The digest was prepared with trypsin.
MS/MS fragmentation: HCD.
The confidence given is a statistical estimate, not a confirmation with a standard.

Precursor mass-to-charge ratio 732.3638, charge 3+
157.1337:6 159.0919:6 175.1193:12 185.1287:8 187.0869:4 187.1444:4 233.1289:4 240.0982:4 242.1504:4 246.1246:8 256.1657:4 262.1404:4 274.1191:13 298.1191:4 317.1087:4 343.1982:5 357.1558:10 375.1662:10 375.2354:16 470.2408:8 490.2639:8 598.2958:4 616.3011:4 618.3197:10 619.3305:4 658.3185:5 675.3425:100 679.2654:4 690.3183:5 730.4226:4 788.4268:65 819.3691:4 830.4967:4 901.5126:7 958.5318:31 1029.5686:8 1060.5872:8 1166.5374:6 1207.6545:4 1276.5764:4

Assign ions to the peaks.
y(1)+ +R = 175.1193, y(3)+ +TV = 375.2354, y(4)+ +D = 490.2639, y(5)+ +Q = 618.3197, y(6)+ +G = 675.3425, y(7)+ +L = 788.4268, y(8)+ +I = 901.5126, y(9)+ +G = 958.5318, y(10)+ +A = 1029.5686, b(2)+ +SW = 274.1191, b(3)+ +T = 375.1662, y(6)-NH3+ = 658.3185, b(3)-H2O+ = 357.1558, b(4)-H2O+ = 470.2408, b(5)-H2O+ = 598.2958, b(7)-NH3+ = 819.3691, a(2)+ = 246.1246, internal IQ = 242.1504, internal GSGD = 317.1087, internal TIQ = 343.1982, imm(W) = 159.0919

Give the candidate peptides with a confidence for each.
SWTIQYGSGDAAGILGQDTVR (0.99)

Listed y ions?
y1, y3, y4, y5, y6, y7, y8, y9 and y10.